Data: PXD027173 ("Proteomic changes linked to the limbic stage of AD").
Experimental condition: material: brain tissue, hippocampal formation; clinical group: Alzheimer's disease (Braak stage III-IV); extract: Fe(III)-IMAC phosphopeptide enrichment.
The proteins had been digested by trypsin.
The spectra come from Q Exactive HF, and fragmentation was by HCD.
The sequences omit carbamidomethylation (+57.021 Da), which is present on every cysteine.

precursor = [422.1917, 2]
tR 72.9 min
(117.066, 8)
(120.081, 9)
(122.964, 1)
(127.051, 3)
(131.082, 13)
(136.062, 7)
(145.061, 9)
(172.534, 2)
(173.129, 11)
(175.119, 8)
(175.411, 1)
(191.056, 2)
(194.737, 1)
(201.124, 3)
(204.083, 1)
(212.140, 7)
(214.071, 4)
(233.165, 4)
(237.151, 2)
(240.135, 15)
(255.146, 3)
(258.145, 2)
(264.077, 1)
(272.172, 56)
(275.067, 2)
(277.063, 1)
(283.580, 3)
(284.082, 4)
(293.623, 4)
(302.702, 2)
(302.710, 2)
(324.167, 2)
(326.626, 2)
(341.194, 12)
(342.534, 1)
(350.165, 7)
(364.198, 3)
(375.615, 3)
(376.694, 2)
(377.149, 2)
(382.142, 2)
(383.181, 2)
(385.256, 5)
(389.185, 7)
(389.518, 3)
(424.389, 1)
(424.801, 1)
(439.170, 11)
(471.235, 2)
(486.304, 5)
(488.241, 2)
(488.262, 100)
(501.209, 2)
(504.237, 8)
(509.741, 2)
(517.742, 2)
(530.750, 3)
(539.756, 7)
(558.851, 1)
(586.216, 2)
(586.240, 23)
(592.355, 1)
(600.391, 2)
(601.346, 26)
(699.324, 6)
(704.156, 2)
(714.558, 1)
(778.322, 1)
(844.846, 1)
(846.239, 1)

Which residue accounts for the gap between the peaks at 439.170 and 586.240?
Delta = 147.070; match: phenylalanine (F) (residue mass 147.068).

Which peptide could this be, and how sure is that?
GSLFS[Phospho]PR - 0.99

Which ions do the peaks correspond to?
117.07 a2
120.08 imm F
127.05 b2-H2O
145.06 b2
173.13 int. SL-CO
175.12 y1
201.12 int. SL
240.14 b3-H2O
255.15 y2-NH3
258.15 b3
272.17 y2
293.62 y4 2+
341.19 y3-H3PO4
350.17 y5 2+
439.17 y3
488.26 y4-H3PO4
586.24 y4
601.35 y5-H3PO4
699.32 y5